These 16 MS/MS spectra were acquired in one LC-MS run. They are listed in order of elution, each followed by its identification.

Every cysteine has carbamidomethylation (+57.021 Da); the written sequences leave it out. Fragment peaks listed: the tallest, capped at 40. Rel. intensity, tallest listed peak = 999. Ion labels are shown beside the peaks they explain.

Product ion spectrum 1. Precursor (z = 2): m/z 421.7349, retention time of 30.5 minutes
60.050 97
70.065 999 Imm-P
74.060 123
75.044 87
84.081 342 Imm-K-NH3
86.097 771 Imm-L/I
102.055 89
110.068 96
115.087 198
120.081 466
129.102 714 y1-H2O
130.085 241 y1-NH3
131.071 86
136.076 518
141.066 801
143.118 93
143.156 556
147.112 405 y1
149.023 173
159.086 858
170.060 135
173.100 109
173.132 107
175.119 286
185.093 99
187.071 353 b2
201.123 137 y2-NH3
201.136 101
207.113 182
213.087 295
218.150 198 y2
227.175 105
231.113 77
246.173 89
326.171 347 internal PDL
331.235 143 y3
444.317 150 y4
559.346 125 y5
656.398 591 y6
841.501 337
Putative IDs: {"ADPDLLAK": 0.99}
Protein match: signal-recognition-particle GTPase (LOC112286118, A9RGM4)
Residues the ladder does not order: A1-D2

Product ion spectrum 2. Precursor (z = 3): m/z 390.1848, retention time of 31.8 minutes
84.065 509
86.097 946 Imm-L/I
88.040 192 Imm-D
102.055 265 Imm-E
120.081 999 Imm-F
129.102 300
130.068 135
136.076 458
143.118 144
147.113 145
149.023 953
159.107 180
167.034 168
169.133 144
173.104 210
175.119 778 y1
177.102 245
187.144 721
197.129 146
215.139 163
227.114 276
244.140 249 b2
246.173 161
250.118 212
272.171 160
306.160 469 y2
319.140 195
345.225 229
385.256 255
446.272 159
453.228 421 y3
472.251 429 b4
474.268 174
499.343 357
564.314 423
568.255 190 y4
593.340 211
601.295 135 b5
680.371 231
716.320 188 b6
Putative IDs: {"SRIDEDFMR": 0.99}
Protein match: Uncharacterized protein (LOC112282460, A9TM36)
Residues the ladder does not order: S1-R2, I3-D4
Further peaks fit a co-eluting peptide: VSFTVAR (2+), giving 345.225 [y3] | 446.272 [y4] | 593.340 [y5] | 680.371 [y6]

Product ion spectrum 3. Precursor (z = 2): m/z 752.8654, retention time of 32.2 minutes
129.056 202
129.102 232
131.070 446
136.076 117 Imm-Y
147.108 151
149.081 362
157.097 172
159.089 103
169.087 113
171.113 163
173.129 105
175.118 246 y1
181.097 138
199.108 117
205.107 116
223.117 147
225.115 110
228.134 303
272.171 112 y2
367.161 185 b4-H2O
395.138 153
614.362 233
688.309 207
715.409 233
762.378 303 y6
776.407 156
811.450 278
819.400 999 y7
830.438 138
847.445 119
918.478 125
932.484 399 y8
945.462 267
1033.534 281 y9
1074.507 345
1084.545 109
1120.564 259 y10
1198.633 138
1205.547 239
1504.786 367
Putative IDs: {"EGPTSTIGPETYPR": 0.99}
Protein match: BAT2 N-terminal domain-containing protein (LOC112284767, A0A2K1KA45)
Residues the ladder does not order: E1-T4, P9-Y12

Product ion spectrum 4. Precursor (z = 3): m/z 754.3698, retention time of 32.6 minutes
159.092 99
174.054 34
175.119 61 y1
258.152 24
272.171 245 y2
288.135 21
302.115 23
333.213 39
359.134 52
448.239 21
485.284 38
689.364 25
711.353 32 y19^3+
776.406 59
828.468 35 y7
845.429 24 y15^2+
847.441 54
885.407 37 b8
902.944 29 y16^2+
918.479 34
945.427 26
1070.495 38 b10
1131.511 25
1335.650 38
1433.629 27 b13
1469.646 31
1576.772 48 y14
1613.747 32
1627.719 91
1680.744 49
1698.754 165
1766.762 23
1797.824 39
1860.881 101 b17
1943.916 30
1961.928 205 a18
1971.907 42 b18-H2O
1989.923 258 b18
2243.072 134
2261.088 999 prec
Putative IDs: {"EGNRDLAEGQFSEATVREPR": 0.90}
Protein match: Uncharacterized protein (LOC112293384, A0A2K1L0J5)
Residues the ladder does not order: G2-R4, A7-E8, G9-Q10, F11-E13, A14-R17

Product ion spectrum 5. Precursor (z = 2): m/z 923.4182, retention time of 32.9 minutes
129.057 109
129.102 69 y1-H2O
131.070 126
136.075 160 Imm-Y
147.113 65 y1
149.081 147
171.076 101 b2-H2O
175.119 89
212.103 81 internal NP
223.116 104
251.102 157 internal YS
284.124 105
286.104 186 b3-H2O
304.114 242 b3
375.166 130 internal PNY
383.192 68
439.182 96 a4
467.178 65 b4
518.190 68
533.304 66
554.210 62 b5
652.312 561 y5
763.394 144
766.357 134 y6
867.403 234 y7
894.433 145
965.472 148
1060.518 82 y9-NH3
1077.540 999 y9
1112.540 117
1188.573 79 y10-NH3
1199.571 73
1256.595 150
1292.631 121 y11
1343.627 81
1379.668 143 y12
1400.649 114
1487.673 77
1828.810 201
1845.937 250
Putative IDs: {"STDYSSQPITNPNYMK": 0.99}
Protein match: HMA domain-containing protein (LOC112291466, A0A2K1JIZ8)
Residues the ladder does not order: S1-D3, S6-Q7, P8-I9, P12-M15
Further peaks fit a co-eluting peptide: QGSSSGSGSFAMTETSAVR (2+), giving 175.119 [y1] | 533.304 [y5] | 763.394 [y7] | 894.433 [y8] | 965.472 [y9] | 1112.540 [y10] | 1199.571 [y11] | 1256.595 [y12] | 1343.627 [y13] | 1400.649 [y14] | 1487.673 [y15]

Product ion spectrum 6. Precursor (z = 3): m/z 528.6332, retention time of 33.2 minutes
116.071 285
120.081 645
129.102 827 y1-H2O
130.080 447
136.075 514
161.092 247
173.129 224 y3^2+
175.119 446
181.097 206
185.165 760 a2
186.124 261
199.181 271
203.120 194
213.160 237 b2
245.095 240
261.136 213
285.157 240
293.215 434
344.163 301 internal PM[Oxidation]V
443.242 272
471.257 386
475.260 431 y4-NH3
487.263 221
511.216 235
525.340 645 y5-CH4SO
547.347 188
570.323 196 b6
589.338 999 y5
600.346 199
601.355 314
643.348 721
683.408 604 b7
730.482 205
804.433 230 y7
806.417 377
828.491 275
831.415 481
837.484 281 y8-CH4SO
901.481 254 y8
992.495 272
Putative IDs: {"VLGKGDLPSQPM[Oxidation]VVK": 0.90}
Residues the ladder does not order: V1-L2, G3-D6, S9-Q10, P11-M12, V13-K15

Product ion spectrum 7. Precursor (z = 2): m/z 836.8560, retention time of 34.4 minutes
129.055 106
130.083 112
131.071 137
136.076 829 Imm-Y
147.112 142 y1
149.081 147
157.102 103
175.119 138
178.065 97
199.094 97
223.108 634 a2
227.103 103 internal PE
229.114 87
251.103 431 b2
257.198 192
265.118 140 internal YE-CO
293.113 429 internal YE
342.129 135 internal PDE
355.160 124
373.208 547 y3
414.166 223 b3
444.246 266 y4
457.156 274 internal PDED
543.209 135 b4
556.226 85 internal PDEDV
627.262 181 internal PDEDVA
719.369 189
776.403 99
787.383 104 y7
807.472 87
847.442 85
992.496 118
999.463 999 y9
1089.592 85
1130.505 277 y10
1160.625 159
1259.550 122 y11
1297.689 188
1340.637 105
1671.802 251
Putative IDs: {"SYYEMPDEDVAPEK": 0.99}
Residues the ladder does not order: S1-Y2, P6-D7, E8-V10, P12-E13

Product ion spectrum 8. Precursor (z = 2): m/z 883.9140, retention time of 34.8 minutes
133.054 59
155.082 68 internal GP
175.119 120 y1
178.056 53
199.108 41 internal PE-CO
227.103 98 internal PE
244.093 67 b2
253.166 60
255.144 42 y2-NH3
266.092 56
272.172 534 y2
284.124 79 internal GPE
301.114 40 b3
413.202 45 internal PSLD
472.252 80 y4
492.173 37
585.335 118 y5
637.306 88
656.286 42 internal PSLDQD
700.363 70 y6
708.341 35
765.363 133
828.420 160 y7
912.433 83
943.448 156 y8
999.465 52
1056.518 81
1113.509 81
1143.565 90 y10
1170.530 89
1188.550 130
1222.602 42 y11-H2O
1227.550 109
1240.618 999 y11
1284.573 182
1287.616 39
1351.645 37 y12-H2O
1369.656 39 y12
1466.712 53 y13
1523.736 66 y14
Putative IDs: {"DQGPEPSLDQDIAEPR": 0.99}
Protein match: Gamma-tubulin complex component (LOC112286005, A0A2K1K833)
Residues the ladder does not order: D1-Q2, S7-L8, A13-E14

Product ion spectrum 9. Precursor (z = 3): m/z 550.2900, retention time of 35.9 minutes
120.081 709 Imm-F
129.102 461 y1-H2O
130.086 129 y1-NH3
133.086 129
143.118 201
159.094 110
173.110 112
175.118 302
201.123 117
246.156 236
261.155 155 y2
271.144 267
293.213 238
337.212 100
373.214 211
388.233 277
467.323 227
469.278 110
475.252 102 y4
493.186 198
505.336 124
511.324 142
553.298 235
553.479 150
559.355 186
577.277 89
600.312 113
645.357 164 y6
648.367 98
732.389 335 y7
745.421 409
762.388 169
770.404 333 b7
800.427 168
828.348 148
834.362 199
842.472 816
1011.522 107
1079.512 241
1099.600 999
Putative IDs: {"KVLAENDFSGLDVNK": 0.90}
Protein match: Ribosome biogenesis regulatory protein (LOC112280370, A9TBA8)
Residues the ladder does not order: K1-D7, G10-L11, D12-V13, N14-K15

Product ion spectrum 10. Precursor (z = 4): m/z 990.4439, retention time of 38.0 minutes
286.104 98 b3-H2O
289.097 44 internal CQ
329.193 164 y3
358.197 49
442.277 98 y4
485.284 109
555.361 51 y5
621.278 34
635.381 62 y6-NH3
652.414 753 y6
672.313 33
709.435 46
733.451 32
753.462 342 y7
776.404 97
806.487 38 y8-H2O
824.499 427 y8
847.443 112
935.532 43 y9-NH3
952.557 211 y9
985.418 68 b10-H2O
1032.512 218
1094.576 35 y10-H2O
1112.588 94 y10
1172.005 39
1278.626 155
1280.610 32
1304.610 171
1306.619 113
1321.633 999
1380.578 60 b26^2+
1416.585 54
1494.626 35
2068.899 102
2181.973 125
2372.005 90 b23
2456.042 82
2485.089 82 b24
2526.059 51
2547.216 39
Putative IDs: {"DSTPASVSEEKSGGDDVEEHTDVLCDSCQATPIIGPR": 0.90}
Protein match: UVR domain-containing protein (LOC112289828, A0A2K1JQ70)
Residues the ladder does not order: D1-V23, C25-D26, G35-R37

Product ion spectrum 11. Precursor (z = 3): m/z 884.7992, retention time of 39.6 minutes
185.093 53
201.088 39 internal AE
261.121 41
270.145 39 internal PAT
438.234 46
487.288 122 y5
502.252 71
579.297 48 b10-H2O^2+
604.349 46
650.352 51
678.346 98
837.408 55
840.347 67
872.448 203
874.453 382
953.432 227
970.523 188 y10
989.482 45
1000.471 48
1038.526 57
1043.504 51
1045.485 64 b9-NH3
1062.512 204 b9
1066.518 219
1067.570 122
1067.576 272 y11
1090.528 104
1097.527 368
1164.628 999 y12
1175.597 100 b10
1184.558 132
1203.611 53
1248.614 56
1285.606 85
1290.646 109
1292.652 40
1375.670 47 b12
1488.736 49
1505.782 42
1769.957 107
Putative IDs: {"QYVKEDAVELAEIPPPTEGVPATAK": 0.90}
Protein match: AAA+ ATPase domain-containing protein (LOC112275073, A0A2K1IMR7)
Residues the ladder does not order: Q1-E9, A11-E12, P16-V20, P21-K25
Further peaks fit a co-eluting peptide: TTNVHGDDLIVTTTSPYEQAAFGSK (3+), giving 438.234 [y4] | 837.408 [y8] | 840.347 [b8] | 953.432 [b9] | 1000.471 [y9] | 1066.518 [b10] | 1097.527 [y10] | 1184.558 [y11] | 1285.606 [y12]

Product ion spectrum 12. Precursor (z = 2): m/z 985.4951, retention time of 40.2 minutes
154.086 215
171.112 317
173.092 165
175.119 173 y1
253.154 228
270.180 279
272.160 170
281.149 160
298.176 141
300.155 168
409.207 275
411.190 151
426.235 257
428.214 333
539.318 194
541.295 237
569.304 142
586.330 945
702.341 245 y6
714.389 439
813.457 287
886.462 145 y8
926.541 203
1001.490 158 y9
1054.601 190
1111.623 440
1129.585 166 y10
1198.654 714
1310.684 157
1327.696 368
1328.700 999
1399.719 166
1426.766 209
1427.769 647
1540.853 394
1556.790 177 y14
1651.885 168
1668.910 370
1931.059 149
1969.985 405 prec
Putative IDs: {"GGEAVADQIKDALPDDLSR": 0.90}
Protein match: NAD(P)-binding domain-containing protein (LOC112292593, A0A7I4F661)
Residues the ladder does not order: G1-V5, A6-I9, A12-L13, P14-S18

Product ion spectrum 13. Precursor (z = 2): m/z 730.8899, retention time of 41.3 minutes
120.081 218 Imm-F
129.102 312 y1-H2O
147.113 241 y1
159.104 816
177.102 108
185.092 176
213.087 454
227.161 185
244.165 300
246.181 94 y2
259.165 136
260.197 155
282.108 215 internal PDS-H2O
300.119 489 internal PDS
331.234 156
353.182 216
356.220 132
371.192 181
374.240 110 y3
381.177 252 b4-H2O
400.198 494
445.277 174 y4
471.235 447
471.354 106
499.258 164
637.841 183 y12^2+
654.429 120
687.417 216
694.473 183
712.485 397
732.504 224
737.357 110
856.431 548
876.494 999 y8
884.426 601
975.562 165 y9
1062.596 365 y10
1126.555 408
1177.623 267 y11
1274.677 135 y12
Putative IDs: {"SVPDSVFGNLAQVK": 0.99}
Protein match: Pre-mRNA-splicing factor SYF1 (LOC112286419, A9SYX9)
Residues the ladder does not order: S1-V2, F7-L10

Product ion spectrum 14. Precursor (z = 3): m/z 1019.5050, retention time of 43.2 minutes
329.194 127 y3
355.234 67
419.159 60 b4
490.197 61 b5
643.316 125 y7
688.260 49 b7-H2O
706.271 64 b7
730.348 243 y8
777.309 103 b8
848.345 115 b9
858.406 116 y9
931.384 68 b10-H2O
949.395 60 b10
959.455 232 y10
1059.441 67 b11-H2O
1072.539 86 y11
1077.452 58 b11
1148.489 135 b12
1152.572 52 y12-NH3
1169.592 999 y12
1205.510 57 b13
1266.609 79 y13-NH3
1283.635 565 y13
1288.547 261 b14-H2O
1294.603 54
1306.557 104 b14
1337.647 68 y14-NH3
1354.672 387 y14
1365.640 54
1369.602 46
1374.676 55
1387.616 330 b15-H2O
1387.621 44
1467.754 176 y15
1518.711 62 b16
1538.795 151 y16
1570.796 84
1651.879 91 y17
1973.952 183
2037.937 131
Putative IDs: {"AAEM[Oxidation]ASEAATQAGTVLALANPLTQSGGAEGPR": 0.99}
Protein match: Agenet domain-containing protein (LOC112273075, A0A7I4BYR5)
Residues the ladder does not order: A1-M4, S6-E7, G26-E29, G30-R32

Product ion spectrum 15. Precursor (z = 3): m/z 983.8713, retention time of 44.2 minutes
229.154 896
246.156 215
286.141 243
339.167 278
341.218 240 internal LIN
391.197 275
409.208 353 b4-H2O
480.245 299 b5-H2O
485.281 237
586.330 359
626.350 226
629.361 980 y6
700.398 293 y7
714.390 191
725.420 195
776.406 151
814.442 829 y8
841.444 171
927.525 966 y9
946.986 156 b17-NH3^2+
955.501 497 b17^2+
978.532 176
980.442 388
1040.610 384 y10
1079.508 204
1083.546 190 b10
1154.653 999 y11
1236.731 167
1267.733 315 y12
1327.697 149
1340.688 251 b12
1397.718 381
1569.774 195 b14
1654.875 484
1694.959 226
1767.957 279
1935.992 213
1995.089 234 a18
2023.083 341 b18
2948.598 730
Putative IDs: {"[Gln->pyro-Glu]-QITTASDNLRKETQLINIINAPLQGSK": 0.90}
Protein match: Uncharacterized protein (LOC112291799, A0A2K1JIX3)
Residues the ladder does not order: Q1-R10, K11-E12, T13-Q14, P22-K27

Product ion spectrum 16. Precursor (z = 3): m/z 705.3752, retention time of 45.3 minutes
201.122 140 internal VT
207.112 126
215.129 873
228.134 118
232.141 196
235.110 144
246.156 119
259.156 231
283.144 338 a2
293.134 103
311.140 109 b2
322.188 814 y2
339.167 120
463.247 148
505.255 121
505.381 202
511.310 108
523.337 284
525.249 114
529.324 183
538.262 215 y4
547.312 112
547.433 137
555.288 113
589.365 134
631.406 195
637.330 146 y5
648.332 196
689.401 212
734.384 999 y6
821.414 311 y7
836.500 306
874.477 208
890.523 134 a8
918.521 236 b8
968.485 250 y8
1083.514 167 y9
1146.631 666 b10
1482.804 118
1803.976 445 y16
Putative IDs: {"FYAGRPIILDFSPVTDFR": 0.99}
Residues the ladder does not order: F1-Y2, A3-I8, T15-D16, F17-R18

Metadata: Conditions of this sample: organism: Physcomitrella patens. Protease: trypsin. These spectra were measured on Q Exactive.